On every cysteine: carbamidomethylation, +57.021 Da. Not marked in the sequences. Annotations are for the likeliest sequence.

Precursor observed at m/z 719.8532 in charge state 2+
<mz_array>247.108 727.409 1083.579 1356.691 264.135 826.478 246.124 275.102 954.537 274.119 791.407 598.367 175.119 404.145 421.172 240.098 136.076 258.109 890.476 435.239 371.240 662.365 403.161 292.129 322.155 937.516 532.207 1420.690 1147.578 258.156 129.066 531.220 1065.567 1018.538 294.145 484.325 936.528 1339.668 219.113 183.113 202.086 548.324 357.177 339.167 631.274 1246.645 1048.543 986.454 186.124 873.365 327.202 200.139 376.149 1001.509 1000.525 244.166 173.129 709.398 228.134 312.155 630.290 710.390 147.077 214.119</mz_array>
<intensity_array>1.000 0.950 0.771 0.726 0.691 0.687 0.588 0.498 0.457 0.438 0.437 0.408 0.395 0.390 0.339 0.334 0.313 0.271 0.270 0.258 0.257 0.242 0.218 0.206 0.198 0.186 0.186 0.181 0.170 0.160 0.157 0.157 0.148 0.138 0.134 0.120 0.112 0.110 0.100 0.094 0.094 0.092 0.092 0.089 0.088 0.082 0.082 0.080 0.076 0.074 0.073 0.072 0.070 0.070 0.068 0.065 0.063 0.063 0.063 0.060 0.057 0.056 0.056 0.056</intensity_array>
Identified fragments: immonium Y (136.076), y1 (175.119), y2-CH4SO (258.156), a2 (264.135), b2-H2O (274.119), b2-NH3 (275.102), b2 (292.129), y2 (322.155), int(EQV-H2O) (339.167), int(EQV) (357.177), y3-CH4SO (371.240), b3-H2O (403.161), b3-NH3 (404.145), b3 (421.172), y3 (435.239), y4-CH4SO (484.325), b4-H2O (531.220), b4-NH3 (532.207), y4 (548.324), y5-CH4SO (598.367), b5-H2O (630.290), b5-NH3 (631.274), y5 (662.365), y6-CH4SO (727.409), y6 (791.407), y7-CH4SO (826.478), y7 (890.476), y8-CH4SO (954.537), b8-H2O (986.454), y8-H2O (1000.525), y8-NH3 (1001.509), y8 (1018.538), y9-CH4SO (1083.579), y9 (1147.578), y10-CH4SO (1246.645)
Matches:
1) QYEQVENIIM(ox)R (99%)
Modified residues: oxidation on M10; Elemental formula: C61H99N17O21S; Precursor mass error: -0.3 ppm; Intensity explained: 66%; Bond coverage: 9 of 10; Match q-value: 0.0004

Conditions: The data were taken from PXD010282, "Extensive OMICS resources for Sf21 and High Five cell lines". Species listed for the study: Spodoptera frugiperda and Trichoplusia ni. Recorded for this sample: strain: Sf21; material: cells; extract: tryptic peptides, high pH reversed-phase prefractionated; method: MaxQuant Andromeda peak list, HCD FTMS. Proteolytic enzyme: trypsin. Fragment peaks have been charge-reduced to 1+ wherever their charge could be determined.